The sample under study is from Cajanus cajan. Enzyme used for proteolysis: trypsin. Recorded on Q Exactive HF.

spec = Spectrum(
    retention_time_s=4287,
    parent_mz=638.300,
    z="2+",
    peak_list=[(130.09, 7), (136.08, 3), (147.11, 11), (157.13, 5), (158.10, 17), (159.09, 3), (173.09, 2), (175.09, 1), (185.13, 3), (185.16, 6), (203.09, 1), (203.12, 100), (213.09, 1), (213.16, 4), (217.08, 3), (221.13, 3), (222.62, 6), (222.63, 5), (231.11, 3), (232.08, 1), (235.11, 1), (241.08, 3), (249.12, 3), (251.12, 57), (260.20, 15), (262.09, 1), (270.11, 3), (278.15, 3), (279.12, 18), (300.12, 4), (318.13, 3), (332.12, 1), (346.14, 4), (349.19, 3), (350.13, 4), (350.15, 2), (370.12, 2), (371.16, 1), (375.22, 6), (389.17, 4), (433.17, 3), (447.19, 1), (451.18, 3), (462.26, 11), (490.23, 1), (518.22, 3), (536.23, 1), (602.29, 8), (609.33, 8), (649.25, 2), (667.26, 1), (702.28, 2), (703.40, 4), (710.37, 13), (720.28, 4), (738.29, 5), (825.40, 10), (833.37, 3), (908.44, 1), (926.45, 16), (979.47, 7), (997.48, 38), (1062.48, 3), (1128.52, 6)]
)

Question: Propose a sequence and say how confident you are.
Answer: FMATDTFSDLK - secure

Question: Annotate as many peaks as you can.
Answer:
- y1-NH3+, 130.09
- y1+, 147.11
- internal AT, 173.09
- internal MA-CO, 175.09
- internal MA, 203.09
- internal TD, 217.08
- internal TF-CO, 221.13
- internal TF-H2O, 231.11
- internal FS, 235.11
- internal TF, 249.12
- a2+, 251.12
- y2+, 260.20
- b2+, 279.12
- internal TDT-H2O, 300.12
- internal TDT, 318.13
- internal FSD-H2O, 332.12
- internal FSD, 350.13
- b3+, 350.15
- y3+, 375.22
- internal ATDT, 389.17
- internal DTFS, 451.18
- y4+, 462.26
- y5+, 609.33
- y6+, 710.37
- y7+, 825.40
- y8-H2O+, 908.44
- y8+, 926.45
- y9-H2O+, 979.47
- y9+, 997.48
- y10+, 1128.52

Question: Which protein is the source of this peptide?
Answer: Coatomer subunit delta (KK1_008329, A0A151TPY4), residues 502 to 512.

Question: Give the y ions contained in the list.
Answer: y1, y2, y3, y4, y5, y6, y7, y8, y9 and y10.